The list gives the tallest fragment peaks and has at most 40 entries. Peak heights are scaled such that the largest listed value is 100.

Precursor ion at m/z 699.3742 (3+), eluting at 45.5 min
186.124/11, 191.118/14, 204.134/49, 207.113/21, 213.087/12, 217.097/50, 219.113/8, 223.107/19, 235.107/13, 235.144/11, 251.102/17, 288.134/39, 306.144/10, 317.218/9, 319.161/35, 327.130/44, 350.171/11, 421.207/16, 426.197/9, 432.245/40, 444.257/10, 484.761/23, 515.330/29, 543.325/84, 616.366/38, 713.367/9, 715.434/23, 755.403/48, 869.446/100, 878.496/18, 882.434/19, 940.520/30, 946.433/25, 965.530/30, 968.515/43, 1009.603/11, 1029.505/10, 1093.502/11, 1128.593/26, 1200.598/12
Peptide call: RLSSVPDNVYSYVAIIDGK
Certainty: 99%
Modified residues: none
Elemental formula: C94H150N24O30
Theoretical neutral mass: 2095.0950 Da
Mass error: +2.8 ppm
Backbone bonds with an ion: 12 of 18
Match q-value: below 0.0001
Source protein: Acetyltransferase (VSAL_II0846, B6ESB3)
Position in protein: 46-64
Order not fixed by the main ion series: R1-S4, P6-D7, A14-I15, G18-K19
What each peak is:
186.124  y2-H2O
204.134  y2
213.087  int(PD)
223.107  int(YS-CO)
251.102  int(YS)
319.161  y3
327.130  int(PDN)
350.171  int(VYS)
421.207  int(SYVA)
426.197  int(VPDN)
432.245  y4
444.257  b4
484.761  b9++
515.330  a5
543.325  b5
616.366  y6
715.434  y7
755.403  b7
869.446  b8
878.496  y8
940.520  a9
965.530  y9
968.515  b9
1128.593  y10
1200.598  b11-H2O
Probable co-eluting peptide: FSAFGYDM[+15.9949]FLGK, 2+, precursor 699.82. Ions: b2 235.107, b3 306.144, y3 317.218, y8 946.433, y9 1093.502

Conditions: Taxonomy: Aliivibrio salmonicida LFI1238. Sample conditions: strain: LFI1238; medium: minimal medium with 1% beta-chitin as sole carbon source; time: mid-exponential phase. Proteins were digested with trypsin. Peptides were fragmented with HCD and the spectra were recorded on Q Exactive.